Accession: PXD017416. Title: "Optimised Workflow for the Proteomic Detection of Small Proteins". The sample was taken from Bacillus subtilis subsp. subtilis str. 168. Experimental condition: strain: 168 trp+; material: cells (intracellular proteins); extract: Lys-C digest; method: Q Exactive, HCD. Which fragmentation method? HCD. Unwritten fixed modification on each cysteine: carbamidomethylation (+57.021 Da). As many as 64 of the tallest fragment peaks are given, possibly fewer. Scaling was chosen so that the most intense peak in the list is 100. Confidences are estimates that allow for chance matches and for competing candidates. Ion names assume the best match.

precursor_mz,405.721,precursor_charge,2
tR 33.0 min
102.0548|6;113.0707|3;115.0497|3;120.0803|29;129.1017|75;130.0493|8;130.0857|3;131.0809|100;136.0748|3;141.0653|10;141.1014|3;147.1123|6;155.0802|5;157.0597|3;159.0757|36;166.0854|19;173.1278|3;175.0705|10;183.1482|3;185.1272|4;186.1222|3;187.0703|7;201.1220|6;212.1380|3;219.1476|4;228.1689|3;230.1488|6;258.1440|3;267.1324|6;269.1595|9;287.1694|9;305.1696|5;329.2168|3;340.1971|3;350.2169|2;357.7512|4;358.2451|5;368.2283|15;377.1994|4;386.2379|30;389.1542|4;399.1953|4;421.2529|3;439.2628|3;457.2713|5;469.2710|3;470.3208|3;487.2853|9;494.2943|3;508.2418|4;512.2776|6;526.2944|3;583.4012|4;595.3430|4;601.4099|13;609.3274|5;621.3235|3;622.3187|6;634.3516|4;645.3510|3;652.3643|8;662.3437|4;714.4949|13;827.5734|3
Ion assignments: 120.0803 is Imm-F, 131.0809 is a2, 141.0653 is b2-H2O, 159.0757 is b2, 166.0854 is y1, 267.1324 is y2, 269.1595 is internal GTK-H2O, 287.1694 is internal GTK, 329.2168 is internal TKV, 386.2379 is internal GTKV, 494.2943 is y4, 526.2944 is b6-H2O, 595.3430 is y5, 634.3516 is y6-H2O, 645.3510 is b7, 652.3643 is y6
First choice: SAGTKVTF
Probability: 98%
Chemical formula: C36H59N9O12; Cleavages seen: 5 of 7; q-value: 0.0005; Protein match: Aspartate-semialdehyde dehydrogenase (asd, Q04797); Position in protein: 42-49; Species: Bacillus subtilis; Cleavage: one end was not made by the enzyme; Order taken from the database: S1-A2, K5-V6